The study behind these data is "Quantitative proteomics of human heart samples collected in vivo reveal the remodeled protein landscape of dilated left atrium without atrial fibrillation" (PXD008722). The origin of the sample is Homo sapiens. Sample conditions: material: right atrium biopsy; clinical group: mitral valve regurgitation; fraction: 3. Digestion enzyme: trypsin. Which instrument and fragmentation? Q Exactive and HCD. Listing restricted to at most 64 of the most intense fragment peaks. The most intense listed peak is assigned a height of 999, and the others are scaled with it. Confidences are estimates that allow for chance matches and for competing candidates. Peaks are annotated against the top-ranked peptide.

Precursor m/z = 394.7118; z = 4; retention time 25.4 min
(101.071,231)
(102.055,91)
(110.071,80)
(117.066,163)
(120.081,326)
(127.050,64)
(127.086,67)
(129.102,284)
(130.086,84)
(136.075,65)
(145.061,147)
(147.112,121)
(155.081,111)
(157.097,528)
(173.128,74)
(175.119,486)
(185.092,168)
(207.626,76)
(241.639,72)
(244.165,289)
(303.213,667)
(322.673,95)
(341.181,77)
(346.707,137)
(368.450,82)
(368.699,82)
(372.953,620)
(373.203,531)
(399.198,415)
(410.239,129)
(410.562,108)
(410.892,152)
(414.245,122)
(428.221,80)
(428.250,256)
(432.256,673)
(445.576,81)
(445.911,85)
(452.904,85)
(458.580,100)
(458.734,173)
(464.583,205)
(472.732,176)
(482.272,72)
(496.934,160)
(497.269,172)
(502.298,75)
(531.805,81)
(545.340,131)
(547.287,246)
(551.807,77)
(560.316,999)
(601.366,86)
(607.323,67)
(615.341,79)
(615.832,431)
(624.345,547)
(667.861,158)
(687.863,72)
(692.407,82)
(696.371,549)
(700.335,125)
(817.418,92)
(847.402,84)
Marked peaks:
175.12  y1 +R
303.21  y2 +K
432.26  y3 +E
545.34  y4 +I
692.41  y5 +F
346.71  y5²⁺
482.27  y7²⁺ +RD
531.81  y8²⁺ +V
560.32  y9²⁺ +G
624.35  y10²⁺ +Q
667.86  y11²⁺ +S
445.58  y11³⁺
696.37  y12²⁺ +G
464.58  y12³⁺
496.93  y13³⁺ +P
372.95  y13⁴⁺
185.09  b2 +SP
414.25  y3-H2O
207.63  y3-H2O²⁺
551.81  y9-NH3²⁺
615.34  y10-H2O²⁺
615.83  y10-NH3²⁺
687.86  y12-NH3²⁺
157.10  a2
117.07  int(GS-CO)
127.05  int(GS-H2O)
127.09  int(PG-CO)
145.06  int(GS)
155.08  int(PG)
428.22  int(GVRD)
101.07  imm. Q
102.06  imm. E
120.08  imm. F
373.20  y13⁴⁺ 13C
445.91  y11³⁺ 13C
497.27  y13³⁺ 13C
Assignment: SPGSQGVRDFIEKR (99%)
Modified residues: none
Chemical formula: C67H110N22O22
Precursor error: +1.0 ppm
Bonds covered: 12 of 13
Neutral mass: 1574.818 Da
Order taken from the database: R8-D9